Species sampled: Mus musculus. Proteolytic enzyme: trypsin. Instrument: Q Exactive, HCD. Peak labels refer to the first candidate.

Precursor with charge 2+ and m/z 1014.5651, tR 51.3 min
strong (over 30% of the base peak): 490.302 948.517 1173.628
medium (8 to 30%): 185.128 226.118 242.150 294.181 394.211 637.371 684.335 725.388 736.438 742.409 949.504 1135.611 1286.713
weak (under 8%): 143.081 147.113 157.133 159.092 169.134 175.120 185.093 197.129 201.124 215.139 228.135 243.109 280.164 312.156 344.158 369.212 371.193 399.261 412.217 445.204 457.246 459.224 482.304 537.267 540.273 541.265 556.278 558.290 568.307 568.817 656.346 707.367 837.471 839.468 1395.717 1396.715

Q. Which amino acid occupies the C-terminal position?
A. Lysine (K).

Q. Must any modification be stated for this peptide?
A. No modification to report.

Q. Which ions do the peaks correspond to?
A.
y1 147.113
y2 294.181
y4 490.302
y5 637.371
y6 736.438
y8 948.517
y10 1173.628
y11 1286.713
b2 185.128
b4 399.261
b7 742.409
b7-NH3 725.388
a2 157.133
internal PV-CO 169.134
internal PV 197.129
internal LT 215.139
internal PQ 226.118
internal QL 242.150
internal NQ 243.109
internal PDV 312.156
internal TNQ 344.158
internal TTNQ 445.204
internal PDVF 459.224
internal PQPDV 537.267
internal PDVFP 556.278
internal PQPDVF 684.335

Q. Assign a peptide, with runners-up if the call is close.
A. ALLTTNQLPQPDVFPVFK 0.99

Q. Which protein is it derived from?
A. Protein AATF (Aatf, Q9JKX4), residues 214 to 231.

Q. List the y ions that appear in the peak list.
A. y1, y2, y4, y5, y6, y8, y10 and y11.